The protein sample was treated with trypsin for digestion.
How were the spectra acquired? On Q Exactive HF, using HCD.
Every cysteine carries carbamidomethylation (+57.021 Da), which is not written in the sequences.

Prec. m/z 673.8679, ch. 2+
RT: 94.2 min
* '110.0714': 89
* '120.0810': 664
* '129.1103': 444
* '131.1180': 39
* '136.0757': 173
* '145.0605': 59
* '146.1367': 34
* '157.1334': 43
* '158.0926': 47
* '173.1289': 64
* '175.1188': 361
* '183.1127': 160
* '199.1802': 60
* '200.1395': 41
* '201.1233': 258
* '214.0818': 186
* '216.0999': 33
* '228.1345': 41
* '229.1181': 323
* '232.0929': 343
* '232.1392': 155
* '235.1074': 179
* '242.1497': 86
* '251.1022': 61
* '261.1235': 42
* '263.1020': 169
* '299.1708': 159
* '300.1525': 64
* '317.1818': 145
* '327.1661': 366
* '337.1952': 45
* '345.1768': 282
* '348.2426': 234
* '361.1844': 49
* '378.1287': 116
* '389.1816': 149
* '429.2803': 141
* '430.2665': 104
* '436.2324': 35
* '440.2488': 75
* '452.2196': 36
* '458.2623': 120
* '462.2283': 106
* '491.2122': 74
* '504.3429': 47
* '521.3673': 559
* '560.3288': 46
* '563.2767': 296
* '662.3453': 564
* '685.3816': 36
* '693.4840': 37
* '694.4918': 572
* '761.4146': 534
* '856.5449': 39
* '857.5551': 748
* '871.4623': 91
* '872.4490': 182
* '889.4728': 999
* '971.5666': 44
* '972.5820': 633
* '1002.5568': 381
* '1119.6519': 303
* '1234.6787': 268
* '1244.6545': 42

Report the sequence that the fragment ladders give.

Neutral precursor mass: 1345.721 Da, from m/z 673.8679 at charge 2+.

The y ladder begins at 19.018 (water plus a proton) and is read from the C-terminus:
y1 175.1188: +156.1010 = R
y2 232.1392: +57.0204 = G
y3 361.1844: +129.0452 = E
y4 462.2283: +101.0439 = T
y5 563.2767: +101.0484 = T
y6 662.3453: +99.0686 = V
y7 761.4146: +99.0693 = V
y8 889.4728: +128.0582 = Q
y9 1002.5568: +113.0840 = L/I
MH+ minus the last y ion: 344.17 = residues left unassigned

b-ion series, N-terminus onward, starting at 1.007 (a proton):
b2 145.0605: +144.0532 = a gap that may be G + S (this step gives no order)
b3 232.0929: +87.0324 = S
b4 345.1768: +113.0839 = L/I
b5 458.2623: +113.0855 = L/I
b7 685.3816: +227.1193 = a gap that may be A + R, or L/I + N, or Q + V (this step gives no order)

That gives [gap 144.0532]SLLQVVTTEGR; these steps do not settle the rest. Any L could be I.

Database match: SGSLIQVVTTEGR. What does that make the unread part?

The gap of 144.0532 is SG, calculated 144.053.
Whole peptide: calculated 1345.720 Da, measured 1345.721.

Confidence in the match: secure, 99%
Fragment annotation:
| m/z | ion |
|---|---|
| 145.0605 | b2 |
| 158.0926 | y1-NH3 |
| 173.1289 | internal-SL-CO |
| 175.1188 | y1 |
| 183.1127 | internal-SL-H2O |
| 200.1395 | internal-QV-CO |
| 201.1233 | internal-SL |
| 214.0818 | b3-H2O |
| 228.1345 | internal-QV |
| 232.0929 | b3 |
| 232.1392 | y2 |
| 242.1497 | internal-IQ |
| 317.1818 | a4 |
| 327.1661 | b4-H2O |
| 345.1768 | b4 |
| 361.1844 | y3 |
| 430.2665 | a5 |
| 436.2324 | y8-H2O++ |
| 440.2488 | b5-H2O |
| 458.2623 | b5 |
| 462.2283 | y4 |
| 563.2767 | y5 |
| 662.3453 | y6 |
| 685.3816 | b7 |
| 761.4146 | y7 |
| 871.4623 | y8-H2O |
| 872.4490 | y8-NH3 |
| 889.4728 | y8 |
| 1002.5568 | y9 |